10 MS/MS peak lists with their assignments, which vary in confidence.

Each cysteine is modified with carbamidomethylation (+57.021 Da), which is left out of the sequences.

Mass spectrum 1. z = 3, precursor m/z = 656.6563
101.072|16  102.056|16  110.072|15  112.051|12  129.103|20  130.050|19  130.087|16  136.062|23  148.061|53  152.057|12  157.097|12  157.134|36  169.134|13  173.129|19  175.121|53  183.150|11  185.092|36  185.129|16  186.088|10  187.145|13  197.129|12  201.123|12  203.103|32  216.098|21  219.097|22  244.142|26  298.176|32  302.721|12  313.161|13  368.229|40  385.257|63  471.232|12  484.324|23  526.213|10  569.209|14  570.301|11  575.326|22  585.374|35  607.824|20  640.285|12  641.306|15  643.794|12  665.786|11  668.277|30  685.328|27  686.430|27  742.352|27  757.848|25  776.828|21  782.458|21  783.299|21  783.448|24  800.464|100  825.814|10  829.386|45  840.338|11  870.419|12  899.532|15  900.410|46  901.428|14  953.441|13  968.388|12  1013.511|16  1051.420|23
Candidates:
1. RSS(+79.97)TGVDGQTVNTTVPIR (65%)
2. RS(+79.97)STGVDGQTVNTTVPIR (20%)
3. RSST(+79.97)GVDGQTVNTTVPIR (10%)
Fragment ions (top candidate):
101.072|16[imm(Q)]  102.056|16[?]  110.072|15[?]  112.051|12[?]  129.103|20[internal GV-CO]  130.050|19[?]  130.087|16[?]  136.062|23[?]  148.061|53[?]  152.057|12[?]  157.097|12[internal GV]  157.134|36[?]  169.134|13[internal VP-CO]  173.129|19[internal TV-CO]  175.121|53[y1]  183.150|11[?]  185.092|36[internal TT-H2O]  185.129|16[?]  186.088|10[internal GQ]  187.145|13[?]  197.129|12[internal VP]  201.123|12[internal TV]  203.103|32[internal TT]  216.098|21[internal NT]  219.097|22[?]  244.142|26[b2]  298.176|32[internal TVP]  302.721|12[?]  313.161|13[b3-H3PO4]  368.229|40[y3-NH3]  385.257|63[y3]  471.232|12[b5-H3PO4]  484.324|23[y4]  526.213|10[b10-H2O++]  569.209|14[b5]  570.301|11[b6-H3PO4]  575.326|22[?]  585.374|35[y5]  607.824|20[?]  640.285|12[a6]  641.306|15[?]  643.794|12[?]  665.786|11[?]  668.277|30[b6]  685.328|27[b7-H3PO4]  686.430|27[y6]  742.352|27[b8-H3PO4]  757.848|25[?]  776.828|21[?]  782.458|21[y7-H2O]  783.299|21[b7]  783.448|24[y7-NH3]  800.464|100[y7]  825.814|10[?]  829.386|45[?]  840.338|11[b8]  870.419|12[b9-H3PO4]  899.532|15[y8]  900.410|46[?]  901.428|14[?]  953.441|13[?]  968.388|12[b9]  1013.511|16[?]  1051.420|23[b10-H2O]

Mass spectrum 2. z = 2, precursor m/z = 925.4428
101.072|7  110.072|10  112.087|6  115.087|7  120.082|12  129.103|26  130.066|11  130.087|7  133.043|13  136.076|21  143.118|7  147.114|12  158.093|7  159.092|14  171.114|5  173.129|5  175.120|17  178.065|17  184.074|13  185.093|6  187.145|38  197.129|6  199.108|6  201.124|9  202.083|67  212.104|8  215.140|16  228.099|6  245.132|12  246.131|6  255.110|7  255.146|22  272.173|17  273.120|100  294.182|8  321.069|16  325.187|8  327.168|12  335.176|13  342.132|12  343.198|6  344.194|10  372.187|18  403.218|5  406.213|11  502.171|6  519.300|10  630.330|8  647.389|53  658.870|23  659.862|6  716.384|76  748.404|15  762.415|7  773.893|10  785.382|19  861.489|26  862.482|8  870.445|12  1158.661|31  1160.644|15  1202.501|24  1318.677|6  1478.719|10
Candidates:
1. SNAVCCPTVLTQLAGMK (90%)
Fragment ions:
101.072|7[imm(Q)]  110.072|10[?]  112.087|6[?]  115.087|7[?]  120.082|12[?]  129.103|26[y1-H2O]  130.066|11[?]  130.087|7[y1-NH3]  133.043|13[imm(C(cam))]  136.076|21[?]  143.118|7[?]  147.114|12[y1]  158.093|7[?]  159.092|14[?]  171.114|5[?]  173.129|5[?]  175.120|17[?]  178.065|17[?]  184.074|13[b2-H2O]  185.093|6[?]  187.145|38[?]  197.129|6[?]  199.108|6[?]  201.124|9[?]  202.083|67[b2]  212.104|8[?]  215.140|16[?]  228.099|6[?]  245.132|12[?]  246.131|6[?]  255.110|7[b3-H2O]  255.146|22[?]  272.173|17[?]  273.120|100[b3]  294.182|8[?]  321.069|16[?]  325.187|8[internal LTQ-H2O]  327.168|12[?]  335.176|13[y3]  342.132|12[?]  343.198|6[internal LTQ]  344.194|10[a4]  372.187|18[b4]  403.218|5[?]  406.213|11[y4]  502.171|6[?]  519.300|10[y5]  630.330|8[y6-NH3]  647.389|53[?]  658.870|23[?]  659.862|6[?]  716.384|76[?]  748.404|15[y7]  762.415|7[?]  773.893|10[?]  785.382|19[?]  861.489|26[y8]  862.482|8[?]  870.445|12[?]  1158.661|31[y11]  1160.644|15[?]  1202.501|24[?]  1318.677|6[?]  1478.719|10[y13]

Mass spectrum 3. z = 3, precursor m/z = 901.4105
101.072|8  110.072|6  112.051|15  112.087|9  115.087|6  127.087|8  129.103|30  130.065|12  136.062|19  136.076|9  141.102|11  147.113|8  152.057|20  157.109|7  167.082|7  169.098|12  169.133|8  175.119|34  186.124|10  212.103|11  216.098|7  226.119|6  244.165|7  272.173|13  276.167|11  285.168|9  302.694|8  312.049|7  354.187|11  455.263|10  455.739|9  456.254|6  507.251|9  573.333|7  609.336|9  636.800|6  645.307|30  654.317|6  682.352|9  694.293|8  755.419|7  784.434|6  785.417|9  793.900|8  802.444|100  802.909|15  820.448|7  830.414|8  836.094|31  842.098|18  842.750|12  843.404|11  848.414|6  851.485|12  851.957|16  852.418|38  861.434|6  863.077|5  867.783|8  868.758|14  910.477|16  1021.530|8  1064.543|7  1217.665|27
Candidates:
1. RQS(+79.97)YYEASPRS(+79.97)PPLPPASPSAQR (30%)
2. RQSYYEAS(+79.97)PRS(+79.97)PPLPPASPSAQR (15%)
3. none of these (55%)
Fragment ions (top candidate):
101.072|8[imm(Q)]  110.072|6[?]  112.051|15[?]  112.087|9[imm(R-NH3)]  115.087|6[?]  127.087|8[?]  129.103|30[?]  130.065|12[?]  136.062|19[?]  136.076|9[imm(Y)]  141.102|11[?]  147.113|8[?]  152.057|20[?]  157.109|7[y1-H2O]  167.082|7[?]  169.098|12[?]  169.133|8[?]  175.119|34[y1]  186.124|10[?]  212.103|11[?]  216.098|7[?]  226.119|6[?]  244.165|7[?]  272.173|13[?]  276.167|11[?]  285.168|9[b2]  302.694|8[?]  312.049|7[?]  354.187|11[b3-H3PO4]  455.263|10[?]  455.739|9[y9++]  456.254|6[?]  507.251|9[?]  573.333|7[?]  609.336|9[y12++]  636.800|6[?]  645.307|30[?]  654.317|6[?]  682.352|9[?]  694.293|8[b11-H3PO4++]  755.419|7[?]  784.434|6[?]  785.417|9[?]  793.900|8[?]  802.444|100[?]  802.909|15[?]  820.448|7[?]  830.414|8[?]  836.094|31[?]  842.098|18[?]  842.750|12[?]  843.404|11[?]  848.414|6[?]  851.485|12[?]  851.957|16[?]  852.418|38[?]  861.434|6[?]  863.077|5[?]  867.783|8[?]  868.758|14[precursor-H3PO4+++]  910.477|16[y9]  1021.530|8[?]  1064.543|7[?]  1217.665|27[y12]

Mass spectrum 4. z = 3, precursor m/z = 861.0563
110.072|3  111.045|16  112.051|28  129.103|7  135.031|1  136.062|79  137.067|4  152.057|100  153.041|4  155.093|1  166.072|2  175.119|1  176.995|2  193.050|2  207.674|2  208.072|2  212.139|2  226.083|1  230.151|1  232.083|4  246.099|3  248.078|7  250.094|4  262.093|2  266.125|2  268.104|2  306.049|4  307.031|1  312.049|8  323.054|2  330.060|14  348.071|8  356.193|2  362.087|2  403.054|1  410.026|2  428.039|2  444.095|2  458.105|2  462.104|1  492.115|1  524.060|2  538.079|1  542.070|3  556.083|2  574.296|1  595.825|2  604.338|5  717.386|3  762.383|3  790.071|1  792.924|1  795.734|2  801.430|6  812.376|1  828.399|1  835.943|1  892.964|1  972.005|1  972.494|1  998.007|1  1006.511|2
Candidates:
1. S(+79.97)GTKSGTNS(+79.97)PAPEPQANGSRPKPR (40%)
2. SGT(+79.97)KSGTNS(+79.97)PAPEPQANGSRPKPR (25%)
3. SGTKS(+79.97)GTNS(+79.97)PAPEPQANGSRPKPR (20%)
Fragment ions (top candidate):
110.072|3[?]  111.045|16[?]  112.051|28[?]  129.103|7[?]  135.031|1[?]  136.062|79[?]  137.067|4[?]  152.057|100[?]  153.041|4[?]  155.093|1[?]  166.072|2[?]  175.119|1[y1]  176.995|2[?]  193.050|2[?]  207.674|2[?]  208.072|2[?]  212.139|2[?]  226.083|1[?]  230.151|1[?]  232.083|4[?]  246.099|3[?]  248.078|7[?]  250.094|4[?]  262.093|2[?]  266.125|2[?]  268.104|2[?]  306.049|4[?]  307.031|1[?]  312.049|8[?]  323.054|2[?]  330.060|14[?]  348.071|8[?]  356.193|2[b4-H3PO4]  362.087|2[?]  403.054|1[?]  410.026|2[?]  428.039|2[?]  444.095|2[?]  458.105|2[?]  462.104|1[?]  492.115|1[?]  524.060|2[?]  538.079|1[?]  542.070|3[?]  556.083|2[?]  574.296|1[?]  595.825|2[y11-NH3++]  604.338|5[y11++]  717.386|3[y13++]  762.383|3[?]  790.071|1[?]  792.924|1[y15-NH3++]  795.734|2[?]  801.430|6[y15++]  812.376|1[?]  828.399|1[precursor-H3PO4+++]  835.943|1[y16-H3PO4++]  892.964|1[y17-H3PO4++]  972.005|1[y19-H3PO4++]  972.494|1[?]  998.007|1[?]  1006.511|2[?]

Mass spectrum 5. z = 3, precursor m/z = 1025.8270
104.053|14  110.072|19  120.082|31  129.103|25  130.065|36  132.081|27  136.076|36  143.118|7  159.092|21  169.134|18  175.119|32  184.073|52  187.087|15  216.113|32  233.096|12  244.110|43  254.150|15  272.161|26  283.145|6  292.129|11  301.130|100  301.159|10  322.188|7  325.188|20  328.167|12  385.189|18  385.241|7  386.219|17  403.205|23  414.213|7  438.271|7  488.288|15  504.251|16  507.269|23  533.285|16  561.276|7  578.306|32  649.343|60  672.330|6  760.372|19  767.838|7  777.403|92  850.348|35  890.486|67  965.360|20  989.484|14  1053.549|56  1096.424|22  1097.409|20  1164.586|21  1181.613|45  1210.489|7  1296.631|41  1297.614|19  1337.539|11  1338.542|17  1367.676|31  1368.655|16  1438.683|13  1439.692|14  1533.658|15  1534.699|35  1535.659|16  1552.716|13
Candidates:
1. GWGLFGNKEDKYQNAADQYIQAANAFR (99%)
Fragment ions:
104.053|14[?]  110.072|19[?]  120.082|31[imm(F)]  129.103|25[?]  130.065|36[?]  132.081|27[?]  136.076|36[imm(Y)]  143.118|7[?]  159.092|21[imm(W)]  169.134|18[?]  175.119|32[y1]  184.073|52[?]  187.087|15[?]  216.113|32[a2]  233.096|12[?]  244.110|43[b2]  254.150|15[?]  272.161|26[?]  283.145|6[?]  292.129|11[internal YQ]  301.130|100[b3]  301.159|10[?]  322.188|7[y2]  325.188|20[?]  328.167|12[?]  385.189|18[?]  385.241|7[?]  386.219|17[a4]  403.205|23[?]  414.213|7[b4]  438.271|7[?]  488.288|15[?]  504.251|16[?]  507.269|23[y4]  533.285|16[a5]  561.276|7[b5]  578.306|32[y5]  649.343|60[y6]  672.330|6[?]  760.372|19[y7-NH3]  767.838|7[?]  777.403|92[y7]  850.348|35[?]  890.486|67[y8]  965.360|20[?]  989.484|14[b9]  1053.549|56[y9]  1096.424|22[?]  1097.409|20[?]  1164.586|21[y10-NH3]  1181.613|45[y10]  1210.489|7[?]  1296.631|41[y11]  1297.614|19[?]  1337.539|11[?]  1338.542|17[?]  1367.676|31[y12]  1368.655|16[b25-H2O++]  1438.683|13[?]  1439.692|14[?]  1533.658|15[?]  1534.699|35[?]  1535.659|16[?]  1552.716|13[?]

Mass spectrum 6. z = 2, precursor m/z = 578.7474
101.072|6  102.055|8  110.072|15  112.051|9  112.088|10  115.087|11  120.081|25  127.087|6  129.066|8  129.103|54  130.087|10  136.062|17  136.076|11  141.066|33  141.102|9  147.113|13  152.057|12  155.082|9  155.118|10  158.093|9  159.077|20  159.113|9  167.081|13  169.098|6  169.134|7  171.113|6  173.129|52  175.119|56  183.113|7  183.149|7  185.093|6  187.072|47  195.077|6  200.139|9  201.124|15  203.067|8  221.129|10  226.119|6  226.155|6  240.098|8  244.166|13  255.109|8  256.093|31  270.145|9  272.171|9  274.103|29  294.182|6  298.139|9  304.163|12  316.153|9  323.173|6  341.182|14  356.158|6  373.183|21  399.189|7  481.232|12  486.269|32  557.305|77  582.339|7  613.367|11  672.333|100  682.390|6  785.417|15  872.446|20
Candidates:
1. ADSLDALS(+79.97)ER (99%)
Fragment ions:
101.072|6[?]  102.055|8[imm(E)]  110.072|15[?]  112.051|9[?]  112.088|10[imm(R-NH3)]  115.087|11[?]  120.081|25[?]  127.087|6[?]  129.066|8[?]  129.103|54[?]  130.087|10[?]  136.062|17[?]  136.076|11[?]  141.066|33[?]  141.102|9[?]  147.113|13[?]  152.057|12[?]  155.082|9[?]  155.118|10[?]  158.093|9[y1-NH3]  159.077|20[a2]  159.113|9[?]  167.081|13[?]  169.098|6[?]  169.134|7[?]  171.113|6[?]  173.129|52[internal SL-CO]  175.119|56[y1]  183.113|7[internal SL-H2O]  183.149|7[?]  185.093|6[?]  187.072|47[b2]  195.077|6[?]  200.139|9[?]  201.124|15[internal SL]  203.067|8[internal DS]  221.129|10[?]  226.119|6[?]  226.155|6[?]  240.098|8[?]  244.166|13[?]  255.109|8[?]  256.093|31[b3-H2O]  270.145|9[?]  272.171|9[?]  274.103|29[b3]  294.182|6[?]  298.139|9[internal DSL-H2O]  304.163|12[y2]  316.153|9[internal DSL]  323.173|6[?]  341.182|14[?]  356.158|6[?]  373.183|21[y3-H3PO4]  399.189|7[?]  481.232|12[?]  486.269|32[y4-H3PO4]  557.305|77[y5-H3PO4]  582.339|7[?]  613.367|11[?]  672.333|100[y6-H3PO4]  682.390|6[?]  785.417|15[y7-H3PO4]  872.446|20[y8-H3PO4]

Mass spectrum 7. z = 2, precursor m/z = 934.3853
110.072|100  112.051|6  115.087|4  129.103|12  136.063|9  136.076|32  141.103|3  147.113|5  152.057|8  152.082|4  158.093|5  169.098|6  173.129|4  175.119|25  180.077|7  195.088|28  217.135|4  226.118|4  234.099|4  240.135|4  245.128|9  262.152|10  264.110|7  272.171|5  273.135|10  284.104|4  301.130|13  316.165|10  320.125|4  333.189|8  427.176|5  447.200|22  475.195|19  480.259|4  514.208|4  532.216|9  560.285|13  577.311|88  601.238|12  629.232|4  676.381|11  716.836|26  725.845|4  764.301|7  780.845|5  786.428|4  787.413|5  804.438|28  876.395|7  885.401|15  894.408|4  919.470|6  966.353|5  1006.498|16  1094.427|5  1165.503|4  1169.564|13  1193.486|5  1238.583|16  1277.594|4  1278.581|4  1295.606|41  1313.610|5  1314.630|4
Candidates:
1. SSYHGS(+79.97)YSDQVPFASR (99%)
Fragment ions:
110.072|100[imm(H)]  112.051|6[?]  115.087|4[?]  129.103|12[?]  136.063|9[?]  136.076|32[imm(Y)]  141.103|3[?]  147.113|5[?]  152.057|8[?]  152.082|4[?]  158.093|5[y1-NH3]  169.098|6[?]  173.129|4[?]  175.119|25[y1]  180.077|7[?]  195.088|28[internal HG]  217.135|4[?]  226.118|4[?]  234.099|4[?]  240.135|4[?]  245.128|9[y2-NH3]  262.152|10[y2]  264.110|7[?]  272.171|5[?]  273.135|10[internal YH-CO]  284.104|4[?]  301.130|13[internal YH]  316.165|10[y3-NH3]  320.125|4[b3-H2O]  333.189|8[y3]  427.176|5[?]  447.200|22[a4]  475.195|19[b4]  480.259|4[y4]  514.208|4[b5-H2O]  532.216|9[b5]  560.285|13[y5-NH3]  577.311|88[y5]  601.238|12[b6-H3PO4]  629.232|4[?]  676.381|11[y6]  716.836|26[y13-H3PO4++]  725.845|4[?]  764.301|7[b7-H3PO4]  780.845|5[?]  786.428|4[y7-H2O]  787.413|5[y7-NH3]  804.438|28[y7]  876.395|7[?]  885.401|15[precursor-H3PO4++]  894.408|4[?]  919.470|6[y8]  966.353|5[b9-H3PO4]  1006.498|16[y9]  1094.427|5[b10-H3PO4]  1165.503|4[?]  1169.564|13[y10]  1193.486|5[b11-H3PO4]  1238.583|16[y11-H3PO4]  1277.594|4[?]  1278.581|4[?]  1295.606|41[y12-H3PO4]  1313.610|5[?]  1314.630|4[?]

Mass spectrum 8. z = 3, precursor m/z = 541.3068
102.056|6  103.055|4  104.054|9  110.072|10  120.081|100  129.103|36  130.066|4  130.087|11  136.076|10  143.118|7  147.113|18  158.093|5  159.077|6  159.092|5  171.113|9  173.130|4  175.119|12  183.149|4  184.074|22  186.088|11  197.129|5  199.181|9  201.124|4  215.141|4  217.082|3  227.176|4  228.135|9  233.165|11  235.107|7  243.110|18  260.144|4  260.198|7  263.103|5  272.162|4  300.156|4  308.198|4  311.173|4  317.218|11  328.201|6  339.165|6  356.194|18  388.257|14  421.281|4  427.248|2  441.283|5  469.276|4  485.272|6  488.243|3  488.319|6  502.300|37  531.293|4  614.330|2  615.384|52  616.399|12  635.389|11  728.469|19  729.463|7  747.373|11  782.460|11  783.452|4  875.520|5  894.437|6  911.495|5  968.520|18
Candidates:
1. MKSALTDFLINAGIK (99%)
Fragment ions:
102.056|6[?]  103.055|4[?]  104.054|9[imm(M)]  110.072|10[?]  120.081|100[imm(F)]  129.103|36[y1-H2O]  130.066|4[?]  130.087|11[y1-NH3]  136.076|10[?]  143.118|7[internal GI-CO]  147.113|18[y1]  158.093|5[internal NA-CO]  159.077|6[internal SA]  159.092|5[?]  171.113|9[internal GI]  173.130|4[?]  175.119|12[?]  183.149|4[?]  184.074|22[?]  186.088|11[internal NA]  197.129|5[internal LT-H2O]  199.181|9[internal LI-CO]  201.124|4[?]  215.141|4[internal LT]  217.082|3[internal TD]  227.176|4[internal LI]  228.135|9[internal IN]  233.165|11[?]  235.107|7[internal DF-CO]  243.110|18[internal NAG]  260.144|4[b2]  260.198|7[y2]  263.103|5[internal DF]  272.162|4[internal SAL]  300.156|4[?]  308.198|4[y6++]  311.173|4[?]  317.218|11[y3]  328.201|6[?]  339.165|6[?]  356.194|18[internal INAG]  388.257|14[y4]  421.281|4[?]  427.248|2[?]  441.283|5[?]  469.276|4[?]  485.272|6[y5-NH3]  488.243|3[?]  488.319|6[?]  502.300|37[y5]  531.293|4[b5]  614.330|2[b6-H2O]  615.384|52[y6]  616.399|12[?]  635.389|11[?]  728.469|19[y7]  729.463|7[?]  747.373|11[b7]  782.460|11[?]  783.452|4[?]  875.520|5[?]  894.437|6[b8]  911.495|5[?]  968.520|18[?]

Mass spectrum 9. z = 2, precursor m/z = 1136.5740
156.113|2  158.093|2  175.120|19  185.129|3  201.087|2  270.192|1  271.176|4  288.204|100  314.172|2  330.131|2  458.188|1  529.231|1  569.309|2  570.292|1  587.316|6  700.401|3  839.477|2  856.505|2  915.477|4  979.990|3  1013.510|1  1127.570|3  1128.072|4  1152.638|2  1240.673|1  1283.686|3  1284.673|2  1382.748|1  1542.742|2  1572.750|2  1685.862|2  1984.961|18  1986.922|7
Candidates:
1. IAEEAGACAVMALERIPSDIR (90%)
Fragment ions:
156.113|2[?]  158.093|2[y1-NH3]  175.120|19[y1]  185.129|3[b2]  201.087|2[internal AE]  270.192|1[y2-H2O]  271.176|4[y2-NH3]  288.204|100[y2]  314.172|2[b3]  330.131|2[internal AEE]  458.188|1[?]  529.231|1[?]  569.309|2[y5-H2O]  570.292|1[y5-NH3]  587.316|6[y5]  700.401|3[y6]  839.477|2[y7-NH3]  856.505|2[y7]  915.477|4[y17++]  979.990|3[y18++]  1013.510|1[?]  1127.570|3[precursor-H2O++]  1128.072|4[precursor-NH3++]  1152.638|2[y10-NH3]  1240.673|1[?]  1283.686|3[y11-NH3]  1284.673|2[?]  1382.748|1[y12-NH3]  1542.742|2[?]  1572.750|2[b15]  1685.862|2[b16]  1984.961|18[b19]  1986.922|7[?]

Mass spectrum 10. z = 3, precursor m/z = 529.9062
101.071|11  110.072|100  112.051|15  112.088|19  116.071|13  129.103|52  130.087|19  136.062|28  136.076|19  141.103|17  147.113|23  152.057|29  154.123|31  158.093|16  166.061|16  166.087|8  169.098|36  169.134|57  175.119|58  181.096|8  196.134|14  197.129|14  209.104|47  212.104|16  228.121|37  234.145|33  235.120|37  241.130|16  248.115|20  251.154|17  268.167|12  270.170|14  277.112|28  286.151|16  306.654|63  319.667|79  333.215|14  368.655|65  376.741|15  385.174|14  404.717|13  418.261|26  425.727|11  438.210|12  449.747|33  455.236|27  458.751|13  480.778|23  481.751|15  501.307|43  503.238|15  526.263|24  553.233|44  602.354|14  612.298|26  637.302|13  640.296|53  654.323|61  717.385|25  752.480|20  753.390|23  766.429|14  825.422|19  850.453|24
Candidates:
1. GRGYS(+79.97)HPVQTYSR (99%)
Fragment ions:
101.071|11[imm(Q)]  110.072|100[imm(H)]  112.051|15[?]  112.088|19[imm(R-NH3)]  116.071|13[?]  129.103|52[?]  130.087|19[?]  136.062|28[?]  136.076|19[imm(Y)]  141.103|17[?]  147.113|23[?]  152.057|29[?]  154.123|31[?]  158.093|16[y1-NH3]  166.061|16[?]  166.087|8[?]  169.098|36[?]  169.134|57[?]  175.119|58[y1]  181.096|8[?]  196.134|14[?]  197.129|14[?]  209.104|47[?]  212.104|16[?]  228.121|37[?]  234.145|33[?]  235.120|37[?]  241.130|16[?]  248.115|20[?]  251.154|17[?]  268.167|12[?]  270.170|14[?]  277.112|28[?]  286.151|16[?]  306.654|63[?]  319.667|79[?]  333.215|14[?]  368.655|65[?]  376.741|15[?]  385.174|14[?]  404.717|13[?]  418.261|26[?]  425.727|11[y7++]  438.210|12[?]  449.747|33[?]  455.236|27[?]  458.751|13[?]  480.778|23[?]  481.751|15[?]  501.307|43[?]  503.238|15[b5-H3PO4]  526.263|24[y4]  553.233|44[?]  602.354|14[?]  612.298|26[?]  637.302|13[y5-NH3]  640.296|53[b6-H3PO4]  654.323|61[y5]  717.385|25[?]  752.480|20[?]  753.390|23[y6]  766.429|14[?]  825.422|19[?]  850.453|24[y7]

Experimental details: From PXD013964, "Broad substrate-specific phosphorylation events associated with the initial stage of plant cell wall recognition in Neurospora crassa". The sample material stems from Neurospora crassa. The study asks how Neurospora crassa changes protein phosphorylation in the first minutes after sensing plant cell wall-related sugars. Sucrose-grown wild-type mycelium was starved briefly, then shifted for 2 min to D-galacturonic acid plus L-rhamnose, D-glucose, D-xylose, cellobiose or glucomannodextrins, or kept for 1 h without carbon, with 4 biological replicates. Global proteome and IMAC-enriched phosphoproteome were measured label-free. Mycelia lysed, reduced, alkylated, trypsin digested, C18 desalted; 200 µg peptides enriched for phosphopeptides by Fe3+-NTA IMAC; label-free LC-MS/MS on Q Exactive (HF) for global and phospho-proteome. Protease: trypsin.